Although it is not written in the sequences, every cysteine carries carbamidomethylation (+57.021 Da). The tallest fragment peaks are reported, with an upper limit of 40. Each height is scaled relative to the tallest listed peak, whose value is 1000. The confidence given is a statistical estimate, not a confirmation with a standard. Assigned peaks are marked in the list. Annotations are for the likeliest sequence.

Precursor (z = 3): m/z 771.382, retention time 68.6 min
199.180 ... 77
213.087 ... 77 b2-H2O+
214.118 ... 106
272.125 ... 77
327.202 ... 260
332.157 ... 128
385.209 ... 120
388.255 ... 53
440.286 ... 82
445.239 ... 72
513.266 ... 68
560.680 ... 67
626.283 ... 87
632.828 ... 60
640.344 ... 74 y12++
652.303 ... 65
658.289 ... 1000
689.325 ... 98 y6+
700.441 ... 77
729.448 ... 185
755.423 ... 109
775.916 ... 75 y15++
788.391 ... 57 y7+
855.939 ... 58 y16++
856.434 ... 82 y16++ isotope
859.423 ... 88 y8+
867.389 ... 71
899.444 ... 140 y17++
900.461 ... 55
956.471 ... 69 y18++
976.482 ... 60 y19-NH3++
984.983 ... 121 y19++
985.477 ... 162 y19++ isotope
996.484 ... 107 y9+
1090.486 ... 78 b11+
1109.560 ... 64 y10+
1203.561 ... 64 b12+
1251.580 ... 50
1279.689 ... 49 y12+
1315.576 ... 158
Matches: {"Q(deam)TIGNSCGTIGLIHAVANNQDK": 0.90, "QTIGN(deam)SCGTIGLIHAVANNQDK": 0.05}
The doubt is over which residue is modified.
Molecular formula: C95H158N30O35S; Bonds covered: 12 of 21; Source protein: Ubiquitin carboxyl-terminal hydrolase isozyme L1 (UCHL1, P09936); Precursor neutral mass: 2311.124 Da; Order not fixed by the main ion series: Q1-I3, G8-I10, A17-K22

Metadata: Species of origin: Homo sapiens. The sample: strain: NB4; material: cells; medium: RPMI-1640; method: label-free nanoLC-MS/MS, Q Exactive, Top10 HCD. The digest was prepared with trypsin. MS/MS fragmentation: HCD.